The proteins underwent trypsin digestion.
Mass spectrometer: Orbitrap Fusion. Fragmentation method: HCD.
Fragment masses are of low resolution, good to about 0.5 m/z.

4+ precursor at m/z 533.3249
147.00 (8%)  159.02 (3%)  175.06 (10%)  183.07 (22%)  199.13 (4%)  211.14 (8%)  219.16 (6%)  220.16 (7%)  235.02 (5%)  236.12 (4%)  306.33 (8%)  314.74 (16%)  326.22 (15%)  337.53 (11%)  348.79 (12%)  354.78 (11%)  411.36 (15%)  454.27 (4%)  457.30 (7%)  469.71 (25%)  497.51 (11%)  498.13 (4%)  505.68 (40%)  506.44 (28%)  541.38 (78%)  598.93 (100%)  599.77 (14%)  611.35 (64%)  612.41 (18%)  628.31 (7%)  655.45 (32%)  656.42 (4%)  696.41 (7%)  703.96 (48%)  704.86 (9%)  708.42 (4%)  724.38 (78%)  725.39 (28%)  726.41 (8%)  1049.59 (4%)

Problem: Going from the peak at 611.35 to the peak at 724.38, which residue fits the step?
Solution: The match is leucine or isoleucine (L/I): gap 113.03, residue mass 113.08.

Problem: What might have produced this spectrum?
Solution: LIRVEIPIDAPGIDALLRR
How sure: 99%
Runners-up: n/a

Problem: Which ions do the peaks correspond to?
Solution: y1 = 175.06 | y5 = 628.31 | y5(2+) = 314.74 | y8(2+) = 457.30 | y9(2+) = 505.68 | y9(3+) = 337.53 | y10(2+) = 541.38 | y11(2+) = 598.93 | y12(2+) = 655.45 | y13(2+) = 703.96 | y13(3+) = 469.71 | b5 = 611.35 | b5(2+) = 306.33 | b6 = 724.38 | b7(2+) = 411.36 | b9 = 1049.59 | a2 = 199.13 | a4 = 454.27 | a6 = 696.41 | b5 isotope = 612.41 | b6 isotope = 725.39